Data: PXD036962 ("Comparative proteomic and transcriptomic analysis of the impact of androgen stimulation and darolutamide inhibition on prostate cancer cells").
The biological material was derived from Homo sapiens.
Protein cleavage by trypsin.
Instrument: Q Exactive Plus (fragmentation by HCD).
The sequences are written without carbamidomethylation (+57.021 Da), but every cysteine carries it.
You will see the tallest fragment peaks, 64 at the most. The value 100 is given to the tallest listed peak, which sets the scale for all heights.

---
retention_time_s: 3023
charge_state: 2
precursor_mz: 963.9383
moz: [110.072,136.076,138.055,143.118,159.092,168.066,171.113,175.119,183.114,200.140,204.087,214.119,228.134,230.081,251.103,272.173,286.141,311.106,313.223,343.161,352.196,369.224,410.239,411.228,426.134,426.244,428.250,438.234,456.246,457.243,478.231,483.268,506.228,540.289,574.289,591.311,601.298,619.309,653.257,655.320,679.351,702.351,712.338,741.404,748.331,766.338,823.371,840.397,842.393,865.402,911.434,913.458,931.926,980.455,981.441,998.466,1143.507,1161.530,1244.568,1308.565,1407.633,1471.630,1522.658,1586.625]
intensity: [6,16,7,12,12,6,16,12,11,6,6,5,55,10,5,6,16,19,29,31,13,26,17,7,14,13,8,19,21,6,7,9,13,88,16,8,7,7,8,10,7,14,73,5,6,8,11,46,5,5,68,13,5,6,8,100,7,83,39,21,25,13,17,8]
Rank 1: LGGLDYM(ox)YSAQGN(deam)GGGPPR (98%)
Modified residues: oxidation on M7 and deamidation on N13
Chemical formula: C82H123N23O29S
Theoretical neutral mass: 1925.8578 Da
Intensity explained: 81%
Bonds covered: 16 of 18
From protein: N-terminal kinase-like protein (SCYL1, Q96KG9)
Protein positions: 157-175
Organism: Homo sapiens
Residues whose order the peaks leave open: L1-G2, L4-D5
Marked peaks: Y immonium at 136.076, a2 at 143.118, b2 at 171.113, y1 at 175.119, a3 at 200.140, b3 at 228.134, YS internal at 251.103, y2 at 272.173, GLD internal at 286.141, YM(ox) internal at 311.106, GGLD internal at 343.161, y3-NH3 at 352.196, y3 at 369.224, DYM(ox) internal at 426.134, y4 at 426.244, a5 at 428.250, b5-H2O at 438.234, b5 at 456.246, y5 at 483.268, y6 at 540.289, a6 at 591.311, b6-H2O at 601.298, b6 at 619.309, y7 at 655.320, b7-CH4SO at 702.351, y8 at 712.338, b7-H2O at 748.331, b7 at 766.338, y9-NH3 at 823.371, y9 at 840.397, y10 at 911.434, y11-H2O at 980.455, y11-NH3 at 981.441, y11 at 998.466, y12 at 1161.530, y13-CH4SO at 1244.568, y13 at 1308.565, y14-CH4SO at 1407.633, y14 at 1471.630, y15-CH4SO at 1522.658